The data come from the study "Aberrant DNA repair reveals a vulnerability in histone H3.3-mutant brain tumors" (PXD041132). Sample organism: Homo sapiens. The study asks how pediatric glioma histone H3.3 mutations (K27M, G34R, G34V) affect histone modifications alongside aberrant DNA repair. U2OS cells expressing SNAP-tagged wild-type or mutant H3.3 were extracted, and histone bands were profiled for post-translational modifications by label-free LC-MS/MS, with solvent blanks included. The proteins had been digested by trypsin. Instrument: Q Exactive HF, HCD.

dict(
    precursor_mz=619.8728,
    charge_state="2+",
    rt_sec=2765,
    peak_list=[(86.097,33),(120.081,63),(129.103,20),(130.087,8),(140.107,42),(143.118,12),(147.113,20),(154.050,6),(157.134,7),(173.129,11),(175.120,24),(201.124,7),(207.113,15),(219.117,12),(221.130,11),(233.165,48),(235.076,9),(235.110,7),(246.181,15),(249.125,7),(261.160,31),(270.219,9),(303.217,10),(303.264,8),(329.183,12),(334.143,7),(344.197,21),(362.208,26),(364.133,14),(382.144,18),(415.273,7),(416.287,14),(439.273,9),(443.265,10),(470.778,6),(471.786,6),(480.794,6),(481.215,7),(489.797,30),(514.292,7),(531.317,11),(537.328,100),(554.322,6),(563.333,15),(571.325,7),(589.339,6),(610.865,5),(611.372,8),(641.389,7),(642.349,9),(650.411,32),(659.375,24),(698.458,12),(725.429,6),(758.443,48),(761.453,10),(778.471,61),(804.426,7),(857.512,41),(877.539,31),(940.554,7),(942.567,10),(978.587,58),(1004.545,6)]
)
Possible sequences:
1. LFTVQIPHKR (prob. 99%)
PTMs: none | Explained intensity: 59% | Backbone bonds with an ion: 8 of 9 | Protein match: Guanine nucleotide-exchange factor SEC12 (PREB, Q9HCU5) | Protein's organism: Homo sapiens
Matched peaks: 537.328 = y4, 120.081 = immonium F, 778.471 = y6, 978.587 = y8, 233.165 = a2, 86.097 = immonium L/I, 650.411 = y5, 877.539 = y7, 261.160 = b2, 489.797 = y8^2+, 362.208 = b3, 175.120 = y1, 344.197 = b3-18, 563.333 = y9^2+, 329.183 = internal-TVQ, 173.129 = internal-TV-28, 221.130 = internal-FT-28, 303.217 = y2, 443.265 = b4-18, 439.273 = y7^2+, 571.325 = b5-18, 249.125 = internal-FT, 201.124 = internal-TV, 480.794 = y8-18^2+, 589.339 = b5, 554.322 = y9-18^2+, 610.865 = precursor-18^2+